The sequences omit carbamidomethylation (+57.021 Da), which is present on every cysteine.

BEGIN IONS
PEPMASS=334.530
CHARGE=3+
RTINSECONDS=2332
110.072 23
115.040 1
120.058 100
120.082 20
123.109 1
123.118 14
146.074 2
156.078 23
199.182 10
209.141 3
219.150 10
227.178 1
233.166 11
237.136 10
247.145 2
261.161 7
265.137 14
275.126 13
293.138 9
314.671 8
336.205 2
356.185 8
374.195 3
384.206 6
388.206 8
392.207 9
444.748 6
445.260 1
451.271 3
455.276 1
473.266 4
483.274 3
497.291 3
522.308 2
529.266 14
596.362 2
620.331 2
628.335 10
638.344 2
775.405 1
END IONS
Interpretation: LLFVHVHH
Confidence: 99%
Mods: none
Elemental formula: C49H72N14O9
Calculated monoisotopic mass: 1000.5607 Da
Precursor neutral mass: 1000.568 Da
Order not shown by the fragments: none
Annotated peaks: y1 +H 156.08; y2 +H 293.14; y3 +V 392.21; y4 +H 529.27; y4^2+ 265.14; y5 +V 628.34; y5^2+ 314.67; y6 +F 775.41; y6^2+ 388.21; y7^2+ +L 444.75; b2 +LL 227.18; y2-H2O 275.13; y3-H2O 374.20; a2 199.18; int. VH-CO 209.14; int. FV-CO 219.15; int. LF-CO 233.17; int. VH 237.14; int. FV 247.15; int. LF 261.16; int. VHV 336.21; int. FVH 384.21; int. VHVH 473.27; int. FVHV 483.27; int. LFVH 497.29; immonium H 110.07; immonium F 120.08

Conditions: Organism of origin: Homo sapiens. Fragmentation | HCD.